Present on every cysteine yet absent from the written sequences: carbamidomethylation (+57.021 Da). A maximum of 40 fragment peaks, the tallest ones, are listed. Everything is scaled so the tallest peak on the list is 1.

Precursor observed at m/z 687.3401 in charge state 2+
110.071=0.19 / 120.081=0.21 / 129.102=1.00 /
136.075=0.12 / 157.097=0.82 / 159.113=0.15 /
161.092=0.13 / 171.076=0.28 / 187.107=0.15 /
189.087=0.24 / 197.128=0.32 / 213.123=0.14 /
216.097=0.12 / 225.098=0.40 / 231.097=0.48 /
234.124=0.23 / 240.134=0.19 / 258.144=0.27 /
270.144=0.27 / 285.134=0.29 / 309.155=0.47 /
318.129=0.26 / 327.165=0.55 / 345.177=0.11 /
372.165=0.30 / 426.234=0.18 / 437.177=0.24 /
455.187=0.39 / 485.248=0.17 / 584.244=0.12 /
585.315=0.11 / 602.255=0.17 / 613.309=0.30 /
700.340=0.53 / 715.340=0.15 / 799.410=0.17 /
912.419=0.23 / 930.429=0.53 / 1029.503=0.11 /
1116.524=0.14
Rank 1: GVTSVSQIFHSPD (confidence 99%)
Modified residues: none
Formula: C60H92N16O21
Monoisotopic mass: 1372.6623 Da
Bond coverage: 9 of 12
Source protein: Plasma protease C1 inhibitor (SERPING1, P05155)
Location: 217-229
Protein's organism: Homo sapiens
Residues whose order the peaks leave open: G1-V2, S6-Q7, P12-D13
Fragment annotation: immonium H 110.07, immonium F 120.08, a2 129.10, b2 157.10, int SV-CO 159.11, int TS-CO 161.09, int TS-H2O 171.08, int SV 187.11, int TS 189.09, int SQ 216.10, int HS 225.10, y2 231.10, b3-H2O 240.13, b3 258.14, int FH 285.13, y3 318.13, b4-H2O 327.17, b4 345.18, int FHS 372.17, b5-H2O 426.23, y4-H2O 437.18, y4 455.19, int IFHS 485.25, y5-H2O 584.24, y5 602.26, y6 715.34, y8-H2O 912.42, y8 930.43, y9 1029.50, y10 1116.52

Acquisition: Organism(s): Homo sapiens. Sample details: material: urine; clinical group: healthy; extract: protein fraction (ultrafiltration retentate, digested); fraction: fraction 3-5; method: LC-MS/MS, Q Exactive. How were the ions fragmented? By HCD.